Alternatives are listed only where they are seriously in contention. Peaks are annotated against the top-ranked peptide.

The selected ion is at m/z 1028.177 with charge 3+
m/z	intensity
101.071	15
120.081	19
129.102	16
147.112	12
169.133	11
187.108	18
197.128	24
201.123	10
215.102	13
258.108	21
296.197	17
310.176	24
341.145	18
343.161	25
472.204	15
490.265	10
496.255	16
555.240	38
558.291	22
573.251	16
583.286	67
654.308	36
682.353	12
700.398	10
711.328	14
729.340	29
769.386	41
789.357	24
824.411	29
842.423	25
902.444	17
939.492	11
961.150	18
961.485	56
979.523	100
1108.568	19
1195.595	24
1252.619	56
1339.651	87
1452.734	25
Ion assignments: 147.11 y1 +K, 310.18 y2 +Y, 496.26 y3 +W, 583.29 y4 +S, 682.35 y5 +V, 769.39 y6 +S, 979.52 y8 +PI, 490.27 y8²⁺, 1108.57 y9 +E, 1195.60 y10 +S, 1252.62 y11 +G, 1339.65 y12 +S, 1452.73 y13 +I, 215.10 b2 +DV, 343.16 b3 +Q, 472.20 b4 +E, 573.25 b5 +T, 729.34 b7 +VG, 842.42 b8 +L, 129.10 y1-H2O, 555.24 b5-H2O, 654.31 b6-H2O, 711.33 b7-H2O, 824.41 b8-H2O, 187.11 a2, 169.13 internal-PV-CO, 197.13 internal-PV, 201.12 internal-TV, 258.11 internal-QE, 296.20 internal-PVV, 558.29 internal-PVVFD, 101.07 Q immonium, 120.08 F immonium
Possible sequences:
- DVQETVGLPVVFDC[Carbamidomethyl]AISGSEPISVSWYK (very strong, 99%)
Modified residues: carbamidomethylation on C14 | Explained intensity: 86% | Backbone bonds with an ion: 18 of 27 | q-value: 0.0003 | Taxon: Homo sapiens | Observed mass: 3081.509 Da | Order not shown by the fragments: D1-V2, V6-G7, P9-A15, P21-I22

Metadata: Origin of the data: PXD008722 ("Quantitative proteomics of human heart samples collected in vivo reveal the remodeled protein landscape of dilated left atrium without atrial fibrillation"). The origin of the sample is Homo sapiens. The sample: material: right atrium biopsy; clinical group: mitral valve regurgitation; fraction: 4. Cleaved with trypsin. Instrument: Q Exactive, HCD.